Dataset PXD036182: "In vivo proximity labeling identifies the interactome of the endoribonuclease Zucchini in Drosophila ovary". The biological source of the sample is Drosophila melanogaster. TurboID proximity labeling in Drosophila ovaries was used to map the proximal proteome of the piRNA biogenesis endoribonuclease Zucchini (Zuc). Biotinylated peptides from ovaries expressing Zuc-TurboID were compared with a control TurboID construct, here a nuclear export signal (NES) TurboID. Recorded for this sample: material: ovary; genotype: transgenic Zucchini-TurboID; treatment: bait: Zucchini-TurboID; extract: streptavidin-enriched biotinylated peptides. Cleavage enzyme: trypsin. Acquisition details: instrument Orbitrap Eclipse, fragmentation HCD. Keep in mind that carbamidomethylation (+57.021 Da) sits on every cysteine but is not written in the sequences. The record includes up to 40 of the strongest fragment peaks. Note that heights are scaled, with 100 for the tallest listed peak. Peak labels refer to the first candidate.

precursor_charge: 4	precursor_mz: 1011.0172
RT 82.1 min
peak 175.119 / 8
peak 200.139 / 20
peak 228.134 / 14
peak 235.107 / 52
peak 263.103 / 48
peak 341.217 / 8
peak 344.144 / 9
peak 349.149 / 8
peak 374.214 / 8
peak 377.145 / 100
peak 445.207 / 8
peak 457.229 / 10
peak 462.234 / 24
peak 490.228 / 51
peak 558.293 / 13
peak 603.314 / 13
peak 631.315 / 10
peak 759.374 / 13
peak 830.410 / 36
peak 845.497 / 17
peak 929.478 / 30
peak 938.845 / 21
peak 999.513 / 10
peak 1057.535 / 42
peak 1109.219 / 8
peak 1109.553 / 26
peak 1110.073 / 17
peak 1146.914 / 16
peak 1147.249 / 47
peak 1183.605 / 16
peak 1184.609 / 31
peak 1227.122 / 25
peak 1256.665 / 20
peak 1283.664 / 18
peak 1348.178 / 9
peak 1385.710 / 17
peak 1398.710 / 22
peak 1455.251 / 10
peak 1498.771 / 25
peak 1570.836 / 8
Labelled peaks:
377.15  b3
235.11  a2
490.23  b4
263.10  b2
1147.25  y31+++ isotope
1057.54  y9
830.41  y7
1184.61  y32+++
929.48  y8
1109.55  y30+++ isotope
1227.12  y22++
462.23  a4
1398.71  y25++
1256.67  y11
200.14  internal AK
1283.66  y23++
1385.71  y12
1110.07  y20++
1183.61  y21++
1146.91  y31+++
228.13  internal NI
759.37  y6
603.31  b5
1455.25  y26++
999.51  y27+++
457.23  internal ILDD
631.32  y5
1348.18  y24++
344.14  internal LDD
1109.22  y30+++
175.12  y1
341.22  internal NII
349.15  a3
374.21  y3
Rank 1: DFNIILDDVSLTELSFGKEYTAAIEAKQVAQQEAQR
Estimated probability: 0.99
Error: +0.5 ppm | Share of listed intensity explained: 90% | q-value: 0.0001 | Protein match: Prohibitin (Phb2, A8DYI6) | Position in protein: 175-210 | Organism: Drosophila melanogaster | Neutral mass: 4040.040 Da